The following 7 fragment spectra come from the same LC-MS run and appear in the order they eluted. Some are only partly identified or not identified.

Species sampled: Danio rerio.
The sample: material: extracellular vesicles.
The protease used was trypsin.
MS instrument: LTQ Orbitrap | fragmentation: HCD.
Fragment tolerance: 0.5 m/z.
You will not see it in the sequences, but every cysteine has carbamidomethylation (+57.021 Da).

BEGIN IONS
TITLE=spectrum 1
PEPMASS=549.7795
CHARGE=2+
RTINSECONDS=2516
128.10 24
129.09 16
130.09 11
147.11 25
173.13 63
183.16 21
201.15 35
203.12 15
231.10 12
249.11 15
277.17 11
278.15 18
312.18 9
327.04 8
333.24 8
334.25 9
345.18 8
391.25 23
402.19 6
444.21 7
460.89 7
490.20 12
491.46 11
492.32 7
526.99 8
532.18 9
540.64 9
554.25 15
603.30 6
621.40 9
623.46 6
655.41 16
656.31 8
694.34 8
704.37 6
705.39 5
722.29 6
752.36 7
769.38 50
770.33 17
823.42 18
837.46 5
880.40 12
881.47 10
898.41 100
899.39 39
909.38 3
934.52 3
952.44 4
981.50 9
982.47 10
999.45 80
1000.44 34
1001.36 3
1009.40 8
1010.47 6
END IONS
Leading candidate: VTENTYLMK, 99%
Monoisotopic mass: 1097.5427 Da
Bonds covered: 8 of 8
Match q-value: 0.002
Organism: Danio rerio
Specificity: one end was not made by the enzyme
Identified fragments: {"147.11": "y1", "173.13": "a2", "183.16": "b2-H2O", "201.15": "b2", "278.15": "y2", "312.18": "b3-H2O", "391.25": "y3", "444.21": "b4", "540.64": "parent-H2O++", "554.25": "y4", "655.41": "y5", "656.31": "y5 isotope", "752.36": "y6-NH3", "769.38": "y6", "770.33": "y6 isotope", "880.40": "y7-H2O", "898.41": "y7", "899.39": "y7 isotope", "934.52": "b8-H2O", "952.44": "b8", "981.50": "y8-H2O", "982.47": "y8-NH3", "999.45": "y8", "1000.44": "y8 isotope"}

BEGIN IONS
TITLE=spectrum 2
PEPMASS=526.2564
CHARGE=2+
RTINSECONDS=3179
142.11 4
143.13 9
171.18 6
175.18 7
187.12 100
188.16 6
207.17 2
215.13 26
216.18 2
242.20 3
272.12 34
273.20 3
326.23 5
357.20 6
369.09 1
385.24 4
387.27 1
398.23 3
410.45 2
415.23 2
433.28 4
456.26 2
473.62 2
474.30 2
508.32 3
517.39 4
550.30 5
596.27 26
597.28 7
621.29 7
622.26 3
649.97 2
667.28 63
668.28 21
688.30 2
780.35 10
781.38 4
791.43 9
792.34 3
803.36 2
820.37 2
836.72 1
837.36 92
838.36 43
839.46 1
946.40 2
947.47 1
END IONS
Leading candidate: DVGLAYT(+27.99)ER, 85%; something else, 15%
Monoisotopic mass: 1050.4982 Da
Bonds covered: 6 of 8
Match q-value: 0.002
Identified fragments: {"175.18": "y1", "187.12": "a2", "215.13": "b2", "272.12": "b3", "357.20": "a4", "385.24": "b4", "433.28": "y3", "456.26": "b5", "517.39": "parent-H2O++", "596.27": "y4", "597.28": "y4 isotope", "667.28": "y5", "668.28": "y5 isotope", "780.35": "y6", "781.38": "y6 isotope", "837.36": "y7", "838.36": "y7 isotope"}

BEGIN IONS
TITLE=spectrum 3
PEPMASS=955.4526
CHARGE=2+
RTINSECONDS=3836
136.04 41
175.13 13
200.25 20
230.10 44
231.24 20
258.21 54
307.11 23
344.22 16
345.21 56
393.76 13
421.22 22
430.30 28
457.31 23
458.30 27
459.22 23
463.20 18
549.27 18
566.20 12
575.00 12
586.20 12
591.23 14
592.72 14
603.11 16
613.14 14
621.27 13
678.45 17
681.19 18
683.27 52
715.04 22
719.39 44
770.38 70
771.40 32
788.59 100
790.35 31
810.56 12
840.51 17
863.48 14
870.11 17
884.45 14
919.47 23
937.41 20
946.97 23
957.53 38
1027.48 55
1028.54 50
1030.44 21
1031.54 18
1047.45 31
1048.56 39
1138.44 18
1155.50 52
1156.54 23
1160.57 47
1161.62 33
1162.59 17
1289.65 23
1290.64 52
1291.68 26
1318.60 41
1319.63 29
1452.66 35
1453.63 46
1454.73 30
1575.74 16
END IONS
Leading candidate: TQN(+0.98)IYELQEAGAQGVCK, 70%; TQ(+0.98)NIYELQEAGAQGVCK, 25%
Localization is not certain.
Organism: Danio rerio
Identified fragments, assuming the first: {"136.04": "Y immonium", "230.10": "b2", "307.11": "y2", "345.21": "b3", "430.30": "a4", "458.30": "b4", "463.20": "y4", "591.23": "y5", "621.27": "b5", "719.39": "y7", "790.35": "y8", "863.48": "b7", "919.47": "y9", "1030.44": "y10-NH3", "1047.45": "y10", "1160.57": "y11", "1161.62": "y11 isotope", "1289.65": "y12", "1319.63": "b12", "1452.66": "y13", "1575.74": "a15"}

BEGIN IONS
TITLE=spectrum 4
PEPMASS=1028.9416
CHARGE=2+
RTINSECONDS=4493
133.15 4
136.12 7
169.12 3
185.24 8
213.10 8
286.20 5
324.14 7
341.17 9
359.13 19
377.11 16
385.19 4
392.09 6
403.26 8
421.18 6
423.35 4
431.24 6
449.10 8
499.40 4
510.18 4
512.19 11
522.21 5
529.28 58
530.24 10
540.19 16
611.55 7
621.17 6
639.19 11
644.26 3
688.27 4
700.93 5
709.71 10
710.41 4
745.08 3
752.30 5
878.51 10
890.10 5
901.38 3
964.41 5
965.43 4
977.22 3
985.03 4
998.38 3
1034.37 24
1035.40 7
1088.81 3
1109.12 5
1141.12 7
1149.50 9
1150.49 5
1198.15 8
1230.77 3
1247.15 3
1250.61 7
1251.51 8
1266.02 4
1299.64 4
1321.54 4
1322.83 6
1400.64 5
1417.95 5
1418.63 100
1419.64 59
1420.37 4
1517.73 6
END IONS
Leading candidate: ESCYVPATN(+0.98)GVFSDPCPR, 98%
Monoisotopic mass: 2055.8666 Da
Bonds covered: 11 of 17
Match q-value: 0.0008
Identified fragments: {"136.12": "Y immonium", "359.13": "b3-H2O", "377.11": "b3", "512.19": "a4 or y4-NH3", "522.21": "b4-H2O", "529.28": "y4", "530.24": "y4 isotope", "540.19": "b4", "621.17": "b5-H2O", "639.19": "b5", "644.26": "y5", "709.71": "y13++", "878.51": "y7", "964.41": "y17++", "1034.37": "y9", "1035.40": "y9 isotope", "1149.50": "y10", "1150.49": "y10 isotope", "1250.61": "y11", "1321.54": "y12", "1400.64": "y13-H2O", "1418.63": "y13", "1419.64": "y13 isotope", "1517.73": "y14"}

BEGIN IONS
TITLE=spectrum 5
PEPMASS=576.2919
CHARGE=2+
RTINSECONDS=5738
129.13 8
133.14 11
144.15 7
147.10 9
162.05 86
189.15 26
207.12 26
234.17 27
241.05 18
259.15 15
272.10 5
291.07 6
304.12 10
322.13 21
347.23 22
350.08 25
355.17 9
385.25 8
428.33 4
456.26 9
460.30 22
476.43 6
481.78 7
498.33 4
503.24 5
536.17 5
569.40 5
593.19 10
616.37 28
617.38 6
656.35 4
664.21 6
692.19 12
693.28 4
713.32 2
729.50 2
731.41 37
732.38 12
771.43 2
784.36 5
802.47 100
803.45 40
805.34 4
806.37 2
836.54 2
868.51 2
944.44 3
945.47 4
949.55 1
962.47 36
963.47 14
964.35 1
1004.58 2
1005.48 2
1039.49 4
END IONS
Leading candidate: (+42.01)-FCADGVLLSK, 85%; something else, 15%
Monoisotopic mass: 1150.5692 Da
Bonds covered: 9 of 9
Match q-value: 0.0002
Organism: Danio rerio
Identified fragments: {"129.13": "y1-H2O", "147.10": "y1", "162.05": "a1", "234.17": "y2", "322.13": "a2", "347.23": "y3", "350.08": "b2", "460.30": "y4", "481.78": "y9++", "536.17": "b4", "593.19": "b5", "616.37": "y6", "617.38": "y6 isotope", "664.21": "a6", "692.19": "b6", "693.28": "b6 isotope", "713.32": "y7-H2O", "731.41": "y7", "732.38": "y7 isotope", "784.36": "y8-H2O", "802.47": "y8", "803.45": "y8 isotope", "805.34": "b7", "806.37": "b7 isotope", "944.44": "y9-H2O", "945.47": "y9-NH3", "962.47": "y9", "963.47": "y9 isotope", "1005.48": "b9"}

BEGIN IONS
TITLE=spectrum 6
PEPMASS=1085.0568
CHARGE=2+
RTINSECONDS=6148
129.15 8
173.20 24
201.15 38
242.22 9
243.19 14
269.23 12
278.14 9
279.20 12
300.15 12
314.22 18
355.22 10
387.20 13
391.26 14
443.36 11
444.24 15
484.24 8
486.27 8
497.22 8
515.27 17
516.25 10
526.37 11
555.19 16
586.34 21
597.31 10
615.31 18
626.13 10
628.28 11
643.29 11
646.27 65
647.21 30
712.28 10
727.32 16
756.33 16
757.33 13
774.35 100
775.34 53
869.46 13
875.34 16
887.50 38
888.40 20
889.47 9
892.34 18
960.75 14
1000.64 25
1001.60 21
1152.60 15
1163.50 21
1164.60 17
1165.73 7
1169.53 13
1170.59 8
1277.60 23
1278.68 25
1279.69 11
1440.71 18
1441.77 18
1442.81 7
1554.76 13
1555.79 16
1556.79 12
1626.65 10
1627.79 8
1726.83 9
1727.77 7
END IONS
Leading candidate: SLIETANYNYIIKPSDSGAL, 99%
Monoisotopic mass: 2168.1001 Da
Bonds covered: 11 of 19
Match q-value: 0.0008
Organism: Danio rerio
Specificity: one end was not made by the enzyme
Identified fragments: {"173.20": "a2", "201.15": "b2", "242.22": "y3-H2O", "314.22": "b3", "443.36": "b4", "444.24": "y5-H2O", "526.37": "b5-H2O", "597.31": "b6-H2O", "615.31": "b6", "628.28": "y7-H2O", "646.27": "y7", "647.21": "y7 isotope", "712.28": "b7-NH3", "756.33": "y8-H2O", "774.35": "y8", "775.34": "y8 isotope", "869.46": "y9-H2O", "875.34": "b8-NH3", "887.50": "y9", "888.40": "y9 isotope", "892.34": "b8", "1000.64": "y10", "1163.50": "y11", "1164.60": "y11 isotope", "1169.53": "b10", "1170.59": "b10 isotope", "1277.60": "y12", "1440.71": "y13", "1441.77": "y13 isotope", "1554.76": "y14", "1555.79": "y14 isotope", "1726.83": "y16", "1727.77": "y16 isotope"}

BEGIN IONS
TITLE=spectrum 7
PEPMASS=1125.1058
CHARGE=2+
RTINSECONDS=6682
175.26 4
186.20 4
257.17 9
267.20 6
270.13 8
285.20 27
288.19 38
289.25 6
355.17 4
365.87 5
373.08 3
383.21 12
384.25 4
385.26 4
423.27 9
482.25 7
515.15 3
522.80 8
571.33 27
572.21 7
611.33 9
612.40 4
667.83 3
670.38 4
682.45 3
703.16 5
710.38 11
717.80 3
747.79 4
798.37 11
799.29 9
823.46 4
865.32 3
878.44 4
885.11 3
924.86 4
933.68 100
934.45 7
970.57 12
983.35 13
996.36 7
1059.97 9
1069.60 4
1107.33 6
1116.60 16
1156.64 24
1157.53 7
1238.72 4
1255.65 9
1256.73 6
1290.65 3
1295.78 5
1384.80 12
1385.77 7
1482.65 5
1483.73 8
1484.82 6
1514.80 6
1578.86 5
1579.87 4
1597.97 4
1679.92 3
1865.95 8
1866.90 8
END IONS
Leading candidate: (+42.01)-EIVPGDIVEVSVGDKVPADIR, 75%; something else, 25%
Identified fragments: {"175.26": "y1", "257.17": "a2", "267.20": "b2-H2O", "270.13": "y2-H2O", "285.20": "b2", "288.19": "y2", "384.25": "b3", "571.33": "y5", "572.21": "y5 isotope", "670.38": "y6", "798.37": "y7", "865.32": "b8", "885.11": "y17++", "933.68": "y18++", "970.57": "y9", "983.35": "y19++", "1069.60": "y10", "1156.64": "y11", "1157.53": "y11 isotope", "1238.72": "y12-NH3", "1255.65": "y12", "1256.73": "y12 isotope", "1384.80": "y13", "1385.77": "y13 isotope", "1483.73": "y14", "1484.82": "y14 isotope", "1578.86": "y15-H2O", "1865.95": "y18", "1866.90": "y18 isotope"}